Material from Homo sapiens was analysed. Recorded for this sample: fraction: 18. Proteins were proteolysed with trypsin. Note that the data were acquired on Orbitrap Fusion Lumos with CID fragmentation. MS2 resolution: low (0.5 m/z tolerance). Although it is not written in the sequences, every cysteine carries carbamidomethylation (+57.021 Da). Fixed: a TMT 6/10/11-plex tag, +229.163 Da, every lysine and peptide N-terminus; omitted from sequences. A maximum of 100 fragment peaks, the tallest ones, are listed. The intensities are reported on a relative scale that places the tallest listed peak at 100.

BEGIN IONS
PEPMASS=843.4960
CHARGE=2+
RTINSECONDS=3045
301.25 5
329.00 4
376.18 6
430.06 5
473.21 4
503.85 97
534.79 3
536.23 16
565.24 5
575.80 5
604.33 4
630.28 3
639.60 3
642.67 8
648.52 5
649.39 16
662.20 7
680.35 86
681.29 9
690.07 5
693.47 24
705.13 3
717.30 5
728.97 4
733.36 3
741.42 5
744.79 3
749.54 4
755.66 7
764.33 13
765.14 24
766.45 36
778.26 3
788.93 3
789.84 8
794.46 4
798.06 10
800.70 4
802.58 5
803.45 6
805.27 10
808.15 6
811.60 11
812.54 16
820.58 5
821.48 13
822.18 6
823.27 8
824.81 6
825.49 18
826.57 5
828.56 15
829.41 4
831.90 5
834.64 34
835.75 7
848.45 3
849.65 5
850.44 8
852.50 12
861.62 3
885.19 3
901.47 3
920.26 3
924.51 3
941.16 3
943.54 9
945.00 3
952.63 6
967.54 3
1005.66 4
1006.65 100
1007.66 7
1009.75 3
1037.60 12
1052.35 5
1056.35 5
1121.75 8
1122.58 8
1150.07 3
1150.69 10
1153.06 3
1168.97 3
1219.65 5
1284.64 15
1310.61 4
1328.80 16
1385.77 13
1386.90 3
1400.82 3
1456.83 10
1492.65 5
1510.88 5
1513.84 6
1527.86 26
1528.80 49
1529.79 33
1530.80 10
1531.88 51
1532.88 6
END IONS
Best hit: ATYDKLCK [almost certain, 99%]
Molecular formula: C67[13C]12H131N14[15N]3O20S
Precursor mass error: -1.0 ppm
Explained intensity: 41%
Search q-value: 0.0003
Protein: Small ribosomal subunit protein eS25 (RPS25, P62851)
Location: 53-60
Peaks accounted for: 301.25 (b1); 376.18 (y1); 503.85 (y4^2+); 536.23 (y2); 565.24 (b3); 649.39 (y3); 680.35 (b4); 681.29 (b4 isotope); 693.47 (y7^2+); 834.64 (parent-H2O^2+); 1006.65 (y4); 1007.66 (y4 isotope); 1037.60 (b5); 1121.75 (y5); 1150.69 (b6); 1284.64 (y6); 1385.77 (y7); 1386.90 (y7 isotope)